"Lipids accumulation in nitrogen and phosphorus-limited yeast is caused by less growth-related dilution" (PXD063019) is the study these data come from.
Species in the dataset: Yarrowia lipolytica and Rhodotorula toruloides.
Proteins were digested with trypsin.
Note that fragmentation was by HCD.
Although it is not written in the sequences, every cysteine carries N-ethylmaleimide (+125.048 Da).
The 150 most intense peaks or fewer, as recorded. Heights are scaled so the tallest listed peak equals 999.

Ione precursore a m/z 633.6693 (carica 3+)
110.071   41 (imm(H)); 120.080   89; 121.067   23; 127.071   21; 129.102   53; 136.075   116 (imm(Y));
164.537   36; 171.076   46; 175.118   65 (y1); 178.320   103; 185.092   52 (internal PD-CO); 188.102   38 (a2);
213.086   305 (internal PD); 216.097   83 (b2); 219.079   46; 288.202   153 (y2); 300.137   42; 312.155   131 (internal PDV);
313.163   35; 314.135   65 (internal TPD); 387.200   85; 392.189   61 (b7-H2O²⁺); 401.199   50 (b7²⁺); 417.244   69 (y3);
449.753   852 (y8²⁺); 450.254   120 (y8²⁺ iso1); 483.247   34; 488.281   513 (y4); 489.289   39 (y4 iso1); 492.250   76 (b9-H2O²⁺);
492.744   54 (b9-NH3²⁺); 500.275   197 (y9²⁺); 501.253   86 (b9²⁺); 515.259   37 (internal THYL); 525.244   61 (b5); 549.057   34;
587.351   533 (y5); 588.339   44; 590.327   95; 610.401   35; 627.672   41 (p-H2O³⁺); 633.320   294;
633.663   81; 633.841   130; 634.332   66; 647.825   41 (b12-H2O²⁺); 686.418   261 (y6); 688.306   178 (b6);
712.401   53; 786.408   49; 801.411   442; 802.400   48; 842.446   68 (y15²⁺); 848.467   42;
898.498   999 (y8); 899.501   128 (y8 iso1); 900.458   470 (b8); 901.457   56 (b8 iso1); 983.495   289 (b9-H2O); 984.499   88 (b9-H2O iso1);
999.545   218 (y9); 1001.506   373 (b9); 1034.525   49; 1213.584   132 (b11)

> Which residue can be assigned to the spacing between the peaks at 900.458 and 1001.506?
Taking the difference yields 101.048, in agreement with threonine (T), residue mass 101.048.

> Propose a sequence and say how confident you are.
NTATHYLVTPDVVAELR - 99%

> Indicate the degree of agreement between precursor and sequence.
The error is -1.9 ppm, given a calculated m/z of 633.6705.

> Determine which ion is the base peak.
The ion y8 gives the peak at m/z 898.498; it corresponds to the last 8 residues (PDVVAELR), charge 1+.

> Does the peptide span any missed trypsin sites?
None were missed.

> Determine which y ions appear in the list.
y1, y2, y3, y4, y5, y6, y8, y9 and y15.